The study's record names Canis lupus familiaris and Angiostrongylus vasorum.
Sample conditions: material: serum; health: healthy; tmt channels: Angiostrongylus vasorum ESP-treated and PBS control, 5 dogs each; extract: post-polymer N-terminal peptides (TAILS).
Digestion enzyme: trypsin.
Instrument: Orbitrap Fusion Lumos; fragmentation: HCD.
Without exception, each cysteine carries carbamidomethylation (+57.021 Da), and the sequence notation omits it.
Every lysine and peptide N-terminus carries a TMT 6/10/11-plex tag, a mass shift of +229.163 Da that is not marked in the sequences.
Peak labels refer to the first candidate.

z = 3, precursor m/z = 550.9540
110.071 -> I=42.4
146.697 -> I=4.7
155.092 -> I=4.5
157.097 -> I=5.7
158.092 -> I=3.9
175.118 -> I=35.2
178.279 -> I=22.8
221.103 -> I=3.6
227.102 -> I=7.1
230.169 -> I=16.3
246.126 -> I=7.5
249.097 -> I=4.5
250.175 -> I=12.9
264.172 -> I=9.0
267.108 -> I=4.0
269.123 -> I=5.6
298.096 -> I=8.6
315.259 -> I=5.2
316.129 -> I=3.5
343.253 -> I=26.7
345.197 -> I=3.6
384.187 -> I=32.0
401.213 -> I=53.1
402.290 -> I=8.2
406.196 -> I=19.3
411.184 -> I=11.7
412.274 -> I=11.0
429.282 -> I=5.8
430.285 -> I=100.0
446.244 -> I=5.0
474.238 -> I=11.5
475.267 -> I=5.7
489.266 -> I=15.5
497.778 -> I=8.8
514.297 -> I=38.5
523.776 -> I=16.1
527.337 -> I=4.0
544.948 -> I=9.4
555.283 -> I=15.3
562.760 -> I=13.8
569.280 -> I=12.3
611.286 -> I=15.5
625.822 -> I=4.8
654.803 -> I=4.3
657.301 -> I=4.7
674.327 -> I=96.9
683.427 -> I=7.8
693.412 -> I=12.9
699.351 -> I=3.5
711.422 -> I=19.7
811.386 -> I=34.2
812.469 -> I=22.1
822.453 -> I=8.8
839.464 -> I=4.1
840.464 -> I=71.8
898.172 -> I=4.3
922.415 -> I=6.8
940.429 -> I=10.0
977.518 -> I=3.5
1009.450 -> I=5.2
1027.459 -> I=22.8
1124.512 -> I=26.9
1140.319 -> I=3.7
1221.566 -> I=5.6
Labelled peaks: y1 at 175.12 | y3 at 401.21 | y4 at 514.30 | y5 at 674.33 | y6 at 811.39 | y6^2 at 406.20 | y7 at 940.43 | y8 at 1027.46 | y9 at 1124.51 | y9^2 at 562.76 | y10 at 1221.57 | y10^2 at 611.29 | y11^2 at 654.80 | b1 at 343.25 | b2 at 430.29 | b3 at 527.34 | b5 at 711.42 | b6 at 840.46 | b7 at 977.52 | b7^2 at 489.27 | b8^2 at 569.28 | b9^2 at 625.82 | y1-17 at 158.09 | y3-17 at 384.19 | y5-17 at 657.30 | y7-18 at 922.42 | y8-18 at 1009.45 | b2-18 at 412.27 | b5-18 at 693.41 | b6-18 at 822.45 | a1 at 315.26 | a2 at 402.29 | a5 at 683.43 | a6 at 812.47 | prec-18^3 at 544.95 | internal PE at 227.10 | internal EH-18 at 249.10 | internal EH at 267.11 | internal HC at 298.10 | internal PPSE at 411.18 | imm. H at 110.07 | cleaved tag at 230.17
Call: LSPPSEHCIPER
P(correct): 99%
Elemental formula: C68[13C]4H116N19[15N]O22S
Bonds covered: 10 of 11
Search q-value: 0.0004
Neutral mass: 1649.840 Da
Cleavage: one end was not made by the enzyme